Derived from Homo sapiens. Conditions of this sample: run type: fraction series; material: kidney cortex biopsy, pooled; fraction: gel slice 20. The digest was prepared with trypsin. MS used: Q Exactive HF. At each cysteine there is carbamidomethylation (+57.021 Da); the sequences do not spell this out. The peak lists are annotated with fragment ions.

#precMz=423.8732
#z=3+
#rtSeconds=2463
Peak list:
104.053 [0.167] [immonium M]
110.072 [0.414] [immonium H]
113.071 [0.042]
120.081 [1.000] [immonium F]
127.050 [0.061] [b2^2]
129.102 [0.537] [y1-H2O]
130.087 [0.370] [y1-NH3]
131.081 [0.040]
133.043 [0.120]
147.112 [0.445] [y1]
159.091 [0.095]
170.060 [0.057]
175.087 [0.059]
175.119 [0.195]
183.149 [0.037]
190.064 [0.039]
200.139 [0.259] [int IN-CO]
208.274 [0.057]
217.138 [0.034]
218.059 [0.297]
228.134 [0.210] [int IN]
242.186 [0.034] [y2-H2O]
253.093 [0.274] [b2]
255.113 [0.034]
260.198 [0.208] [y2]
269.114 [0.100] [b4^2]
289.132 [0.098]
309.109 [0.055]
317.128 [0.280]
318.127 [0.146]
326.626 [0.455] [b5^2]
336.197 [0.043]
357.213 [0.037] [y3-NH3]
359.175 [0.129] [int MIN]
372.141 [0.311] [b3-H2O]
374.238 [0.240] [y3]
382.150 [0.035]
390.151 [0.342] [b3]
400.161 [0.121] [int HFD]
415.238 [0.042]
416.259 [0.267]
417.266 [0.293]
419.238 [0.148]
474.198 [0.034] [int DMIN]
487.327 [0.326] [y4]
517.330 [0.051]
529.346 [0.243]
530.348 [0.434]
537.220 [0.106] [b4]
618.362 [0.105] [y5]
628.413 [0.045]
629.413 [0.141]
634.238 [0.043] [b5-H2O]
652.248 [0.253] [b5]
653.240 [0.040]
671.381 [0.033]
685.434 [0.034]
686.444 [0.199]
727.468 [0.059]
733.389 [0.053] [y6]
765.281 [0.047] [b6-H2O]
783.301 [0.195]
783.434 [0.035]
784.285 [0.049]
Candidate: DHHFDMINIK - 99%
Formula: C56H84N16O16S
Calculated mass: 1268.5972 Da
Cleavages seen: 8 of 9
Precursor neutral mass: 1268.598 Da
Stretches of unproven order: D1-H2